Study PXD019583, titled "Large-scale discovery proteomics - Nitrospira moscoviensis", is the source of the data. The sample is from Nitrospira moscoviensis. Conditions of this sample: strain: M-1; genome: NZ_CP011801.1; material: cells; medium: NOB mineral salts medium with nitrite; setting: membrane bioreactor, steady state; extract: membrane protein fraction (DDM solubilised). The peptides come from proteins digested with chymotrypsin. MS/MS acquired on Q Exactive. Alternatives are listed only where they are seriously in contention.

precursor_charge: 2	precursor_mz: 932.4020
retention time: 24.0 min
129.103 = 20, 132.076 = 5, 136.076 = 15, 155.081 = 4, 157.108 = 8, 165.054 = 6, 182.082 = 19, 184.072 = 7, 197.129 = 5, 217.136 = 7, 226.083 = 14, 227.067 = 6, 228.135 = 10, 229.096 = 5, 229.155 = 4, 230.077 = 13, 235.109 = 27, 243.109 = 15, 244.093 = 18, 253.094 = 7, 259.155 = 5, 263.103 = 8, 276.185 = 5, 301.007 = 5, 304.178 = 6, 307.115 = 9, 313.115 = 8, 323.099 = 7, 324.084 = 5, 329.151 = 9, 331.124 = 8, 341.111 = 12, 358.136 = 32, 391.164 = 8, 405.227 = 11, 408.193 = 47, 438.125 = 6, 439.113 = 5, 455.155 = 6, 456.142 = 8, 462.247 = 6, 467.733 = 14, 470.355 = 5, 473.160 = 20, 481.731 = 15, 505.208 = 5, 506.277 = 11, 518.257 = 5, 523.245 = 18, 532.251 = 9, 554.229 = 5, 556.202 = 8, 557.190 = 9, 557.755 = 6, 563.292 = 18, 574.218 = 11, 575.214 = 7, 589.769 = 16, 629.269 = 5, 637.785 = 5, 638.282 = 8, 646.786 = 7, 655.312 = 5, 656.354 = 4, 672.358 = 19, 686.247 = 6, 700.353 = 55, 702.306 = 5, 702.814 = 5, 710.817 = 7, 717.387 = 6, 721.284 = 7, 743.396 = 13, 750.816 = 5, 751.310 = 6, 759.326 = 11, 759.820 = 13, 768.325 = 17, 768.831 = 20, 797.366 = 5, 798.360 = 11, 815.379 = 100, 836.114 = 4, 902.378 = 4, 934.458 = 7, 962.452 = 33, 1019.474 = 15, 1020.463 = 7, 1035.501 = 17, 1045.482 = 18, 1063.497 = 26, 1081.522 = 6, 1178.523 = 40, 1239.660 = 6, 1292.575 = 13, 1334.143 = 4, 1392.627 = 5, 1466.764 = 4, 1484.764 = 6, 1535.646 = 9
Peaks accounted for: y1 at 182.082, y2 at 329.151, b2 at 304.178, b3 at 405.227, b4 at 506.277, b5 at 563.292, b6 at 700.353, b7 at 815.379, b7++ at 408.193, b8 at 962.452, b8++ at 481.731, b9 at 1063.497, b9++ at 532.251, b10 at 1178.523, b10++ at 589.769, b11 at 1292.575, b11++ at 646.786, b12++ at 710.817, b13 at 1535.646, b13++ at 768.325, y4-H2O at 554.229, y12-H2O++ at 721.284, b7-H2O at 797.366, b7-NH3 at 798.360, b9-H2O at 1045.482, b9-H2O++ at 523.245, b11-H2O++ at 637.785, b11-NH3++ at 638.282, b12-NH3++ at 702.306, b13-H2O++ at 759.326, b13-NH3++ at 759.820, a2 at 276.185, a6 at 672.358, a8 at 934.458, a9 at 1035.501, int DN at 230.077, int DF-CO at 235.109, int NQ at 243.109, int QD at 244.093, int HD at 253.094, int DF at 263.103, int TDN-H2O at 313.115, int TDN at 331.124, int DNQ at 358.136, int QDF at 391.164, int DNQD at 473.160, int NQDF at 505.208, imm(Y) at 136.076, b12-NH3++ M+1 at 702.814, b13++ M+1 at 768.831
Best hit: RFTTGHDFTDNQDFY
Posterior probability: 99%
Also possible: n/a
Formula: C83H110N22O28 | Matched intensity: 70% | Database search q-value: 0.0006 | Organism: Nitrospira moscoviensis | Neutral mass: 1862.789 Da | Residues the ladder does not order: R1-F2